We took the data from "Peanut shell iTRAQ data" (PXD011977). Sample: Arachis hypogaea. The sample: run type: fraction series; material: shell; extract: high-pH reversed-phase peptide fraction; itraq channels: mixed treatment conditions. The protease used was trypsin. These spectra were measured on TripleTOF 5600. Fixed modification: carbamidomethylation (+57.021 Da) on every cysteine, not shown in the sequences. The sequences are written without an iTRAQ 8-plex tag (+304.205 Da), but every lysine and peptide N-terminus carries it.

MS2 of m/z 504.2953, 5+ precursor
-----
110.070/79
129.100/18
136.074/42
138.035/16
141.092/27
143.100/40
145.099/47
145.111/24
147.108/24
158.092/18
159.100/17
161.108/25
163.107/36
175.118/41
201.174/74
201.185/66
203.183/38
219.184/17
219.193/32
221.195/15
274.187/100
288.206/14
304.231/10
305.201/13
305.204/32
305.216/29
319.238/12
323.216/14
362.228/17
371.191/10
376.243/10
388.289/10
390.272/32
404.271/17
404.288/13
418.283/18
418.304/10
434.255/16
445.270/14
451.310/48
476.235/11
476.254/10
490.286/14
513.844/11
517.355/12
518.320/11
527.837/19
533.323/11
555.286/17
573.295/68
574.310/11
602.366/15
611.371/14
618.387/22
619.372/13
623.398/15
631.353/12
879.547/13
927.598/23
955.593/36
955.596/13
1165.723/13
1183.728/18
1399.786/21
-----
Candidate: VIRPGGAVETDKLPSDVR (99%)
Mods: only the fixed ones
Share of listed intensity explained: 26%
Bond coverage: 11 of 17
Protein match: Iron-sulfur cluster biosynthesis family protein (Ahy_B02g060586, A0A445AIU5)
Position in protein: 60-77
Protein's organism: Arachis hypogaea
Order not fixed by the main ion series: R3-A7, T10-D11, S15-D16
Fragment assignments:
  274.187 y(2)
  573.295 y(5)
  175.118 y(1)
  927.598 a(7)
  1399.786 b(11)
  527.837 b(8)++
  158.092 y(1)-NH3
  1183.728 b(9)
  555.286 y(5)-H2O
  611.371 b(12)+++
  404.288 b(1)
  955.596 b(7)
  1165.723 b(9)-H2O
  517.355 b(2)
  476.254 y(4)